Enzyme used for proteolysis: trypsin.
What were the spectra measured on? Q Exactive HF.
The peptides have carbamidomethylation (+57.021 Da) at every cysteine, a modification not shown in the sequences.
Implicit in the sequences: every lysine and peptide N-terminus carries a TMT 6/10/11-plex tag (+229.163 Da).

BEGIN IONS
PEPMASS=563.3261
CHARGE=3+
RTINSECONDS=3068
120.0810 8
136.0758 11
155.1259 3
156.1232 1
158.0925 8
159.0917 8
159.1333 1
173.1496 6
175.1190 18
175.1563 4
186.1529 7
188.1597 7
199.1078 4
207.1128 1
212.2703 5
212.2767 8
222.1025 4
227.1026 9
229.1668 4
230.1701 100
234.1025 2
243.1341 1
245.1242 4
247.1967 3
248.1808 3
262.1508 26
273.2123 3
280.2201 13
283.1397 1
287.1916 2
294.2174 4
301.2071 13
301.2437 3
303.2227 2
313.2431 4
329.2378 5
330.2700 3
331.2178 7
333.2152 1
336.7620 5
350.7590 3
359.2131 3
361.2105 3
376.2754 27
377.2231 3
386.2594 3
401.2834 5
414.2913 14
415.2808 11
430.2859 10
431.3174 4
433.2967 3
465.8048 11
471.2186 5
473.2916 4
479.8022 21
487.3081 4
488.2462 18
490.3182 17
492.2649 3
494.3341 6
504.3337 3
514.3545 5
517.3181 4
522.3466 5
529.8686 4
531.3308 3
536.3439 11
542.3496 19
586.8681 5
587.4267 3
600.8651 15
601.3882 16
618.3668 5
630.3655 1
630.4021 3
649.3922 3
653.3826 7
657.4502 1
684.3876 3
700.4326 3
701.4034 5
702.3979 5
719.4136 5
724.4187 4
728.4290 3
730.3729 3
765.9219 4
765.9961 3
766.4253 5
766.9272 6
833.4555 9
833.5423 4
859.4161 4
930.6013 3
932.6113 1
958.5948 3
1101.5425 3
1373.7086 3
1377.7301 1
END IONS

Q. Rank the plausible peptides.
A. KLEELEPESR, 0.99

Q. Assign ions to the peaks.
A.
ion	m/z
y1-17	158.09
y1	175.12
intact tag	230.17
y2-17	245.12
y2	262.15
b1(2+)	294.22
b2(2+)	350.76
b3(2+)	415.28
y4-17	471.22
b4(2+)	479.80
y4	488.25
b5(2+)	536.34
b1	587.43
b6(2+)	600.87
b7(2+)	649.39
y6	730.37
y7	859.42
a4	930.60
b4	958.59
y9	1101.54

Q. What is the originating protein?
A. Large ribosomal subunit protein mL54 (Mrpl54, Q9CPW3), residues 103 to 112.

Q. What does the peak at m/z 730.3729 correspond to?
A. The peak at m/z 730.3729 is the ion y6, which here means the last 6 residues (LEPESR), charge 1+.

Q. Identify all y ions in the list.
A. y1, y2, y4, y6, y7 and y9.

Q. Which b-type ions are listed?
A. b1, b2, b3, b4, b5, b6 and b7.